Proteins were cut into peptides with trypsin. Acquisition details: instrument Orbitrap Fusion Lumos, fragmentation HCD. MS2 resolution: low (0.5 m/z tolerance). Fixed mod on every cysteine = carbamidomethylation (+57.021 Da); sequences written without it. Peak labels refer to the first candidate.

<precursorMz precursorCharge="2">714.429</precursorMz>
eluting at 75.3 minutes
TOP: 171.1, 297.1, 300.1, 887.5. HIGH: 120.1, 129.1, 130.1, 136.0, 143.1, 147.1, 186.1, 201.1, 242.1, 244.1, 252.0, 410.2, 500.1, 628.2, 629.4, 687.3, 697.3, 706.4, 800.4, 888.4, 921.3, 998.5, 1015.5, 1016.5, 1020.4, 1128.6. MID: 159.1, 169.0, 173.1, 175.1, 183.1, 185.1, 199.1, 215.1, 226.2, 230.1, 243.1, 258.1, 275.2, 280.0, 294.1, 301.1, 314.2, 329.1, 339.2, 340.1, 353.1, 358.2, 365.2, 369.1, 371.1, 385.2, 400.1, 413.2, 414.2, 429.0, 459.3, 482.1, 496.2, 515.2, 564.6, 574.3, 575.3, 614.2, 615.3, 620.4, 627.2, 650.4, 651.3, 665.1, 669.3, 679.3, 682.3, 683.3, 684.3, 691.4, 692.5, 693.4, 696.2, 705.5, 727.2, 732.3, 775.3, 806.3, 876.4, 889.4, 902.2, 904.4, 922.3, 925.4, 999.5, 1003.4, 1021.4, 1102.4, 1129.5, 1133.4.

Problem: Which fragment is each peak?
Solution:
ion	m/z
y1 +K	147.1
y2 +K	275.2
y4 +AL	459.3
y5 +D	574.3
y6 +I	687.3
y7 +L	800.4
y8 +S	887.5
y9 +Q	1015.5
y10 +L	1128.6
y12 2+ +AE	665.1
b2 +VA	171.1
b3 +E	300.1
b4 +L	413.2
b6 +QS	628.2
y2-NH3	258.1
a2	143.1
a4	385.2
p-H2O 2+	705.5
y8 isotope	888.4
y9 isotope	1016.5
y10 isotope	1129.5

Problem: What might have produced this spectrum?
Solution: VAELQSLIDALKK
Assignment confidence: 99%

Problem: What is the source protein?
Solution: Uncharacterized protein (A0A913XCH2), residues 1852 to 1864; it is shared, with other genes numbering 1.

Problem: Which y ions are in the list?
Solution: y1, y2, y4, y5, y6, y7, y8, y9, y10 and y12.

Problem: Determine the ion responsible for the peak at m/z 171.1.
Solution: The ion b2 gives the peak at m/z 171.1; it corresponds to the first 2 residues (VA), charge 1+.

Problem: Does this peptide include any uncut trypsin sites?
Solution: 1 missed: after K12.